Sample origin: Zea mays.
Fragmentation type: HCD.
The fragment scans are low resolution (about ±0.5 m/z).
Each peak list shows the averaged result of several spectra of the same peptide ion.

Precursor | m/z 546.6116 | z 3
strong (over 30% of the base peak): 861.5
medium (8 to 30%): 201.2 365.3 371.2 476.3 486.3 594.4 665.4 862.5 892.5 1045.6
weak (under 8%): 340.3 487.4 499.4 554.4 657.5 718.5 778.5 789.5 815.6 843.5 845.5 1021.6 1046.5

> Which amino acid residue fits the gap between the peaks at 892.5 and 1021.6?
gap=129.1; residue=glutamate (E); residue mass=129.0

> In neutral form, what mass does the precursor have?
1636.813 Da, i.e. (m/z − 1.00728) × 3.

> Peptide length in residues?
Peptide length = 14 residues.

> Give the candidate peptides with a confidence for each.
SRELMEDLAVEAFK [99%]

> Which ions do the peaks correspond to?
| m/z | ion |
|---|---|
| 365.3 | y3 |
| 892.5 | y8 |
| 1021.6 | y9 |
| 486.3 | b4 |
| 861.5 | b7 |
| 1045.6 | b9 |
| 476.3 | y4-H2O |
| 843.5 | b7-H2O |
| 718.5 | a6 |
| 487.4 | b4 M+1 |
| 862.5 | b7 M+1 |
| 1046.5 | b9 M+1 |

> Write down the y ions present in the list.
y3, y8 and y9.